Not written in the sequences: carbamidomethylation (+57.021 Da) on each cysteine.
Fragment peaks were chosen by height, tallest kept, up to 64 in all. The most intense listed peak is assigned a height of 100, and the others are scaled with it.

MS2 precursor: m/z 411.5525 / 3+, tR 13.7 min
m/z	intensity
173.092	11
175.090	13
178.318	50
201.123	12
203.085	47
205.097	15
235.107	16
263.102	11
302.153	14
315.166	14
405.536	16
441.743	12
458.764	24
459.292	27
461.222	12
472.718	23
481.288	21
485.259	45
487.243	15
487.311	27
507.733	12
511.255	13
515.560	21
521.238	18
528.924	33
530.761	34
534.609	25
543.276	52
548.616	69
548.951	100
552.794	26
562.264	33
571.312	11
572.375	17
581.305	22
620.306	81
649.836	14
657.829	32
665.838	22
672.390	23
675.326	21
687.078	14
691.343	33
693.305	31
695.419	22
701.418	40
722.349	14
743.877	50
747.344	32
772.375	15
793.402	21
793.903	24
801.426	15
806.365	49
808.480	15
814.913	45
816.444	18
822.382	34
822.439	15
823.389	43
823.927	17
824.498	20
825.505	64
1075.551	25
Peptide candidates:
* AGGMVEQGSLKR (confidence 0.90)
Error: +1.1 ppm
Share of listed intensity explained: 13%
Measured neutral mass: 1231.636 Da
Order not shown by the fragments: G3-M4, Q7-G8, S9-K11
Peak annotations:
mz,ion
562.264,c6
747.344,c8
487.311,z4
552.794,y10^2
1075.551,c11
458.764,y8^2
672.390,z6
581.305,y11^2
801.426,z7

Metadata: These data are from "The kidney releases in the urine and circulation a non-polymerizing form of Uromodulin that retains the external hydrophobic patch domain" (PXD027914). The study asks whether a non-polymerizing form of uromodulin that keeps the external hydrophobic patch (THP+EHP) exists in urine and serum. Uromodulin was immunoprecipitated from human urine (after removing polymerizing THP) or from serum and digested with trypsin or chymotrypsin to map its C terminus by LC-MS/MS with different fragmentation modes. Sample conditions: organism: Homo sapiens; method: Orbitrap Fusion Lumos, trypsin digest, EThcD. Proteolysis: trypsin. Tandem mass spectra were obtained by EThcD.